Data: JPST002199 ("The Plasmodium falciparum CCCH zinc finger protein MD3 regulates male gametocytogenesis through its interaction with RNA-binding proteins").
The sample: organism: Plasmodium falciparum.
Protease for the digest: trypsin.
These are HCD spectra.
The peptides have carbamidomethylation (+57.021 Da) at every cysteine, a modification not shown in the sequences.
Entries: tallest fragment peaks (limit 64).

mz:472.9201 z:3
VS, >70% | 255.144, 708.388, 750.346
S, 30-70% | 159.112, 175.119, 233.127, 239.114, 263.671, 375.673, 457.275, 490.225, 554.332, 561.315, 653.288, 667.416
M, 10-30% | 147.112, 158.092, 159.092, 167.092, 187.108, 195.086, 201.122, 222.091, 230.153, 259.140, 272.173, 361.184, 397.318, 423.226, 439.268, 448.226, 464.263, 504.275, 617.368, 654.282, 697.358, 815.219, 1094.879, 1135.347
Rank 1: AGSKIPLPYEGER (confidence 99%)
PTMs: none; Elemental formula: C63H101N17O20; Monoisotopic mass: 1415.7409 Da; Precursor mass error: -1.7 ppm; Share of listed intensity explained: 42%; Bonds covered: 7 of 12; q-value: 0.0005; Neutral mass: 1415.738 Da
Explained peaks: 158.092 is y(1)-NH3; 175.119 is y(1); 361.184 is y(3); 375.673 is y(6)^2+; 439.268 is b(5)-H2O; 457.275 is b(5); 464.263 is b(9)^2+; 490.225 is y(4); 554.332 is b(6); 653.288 is y(5); 667.416 is b(7); 750.346 is y(6)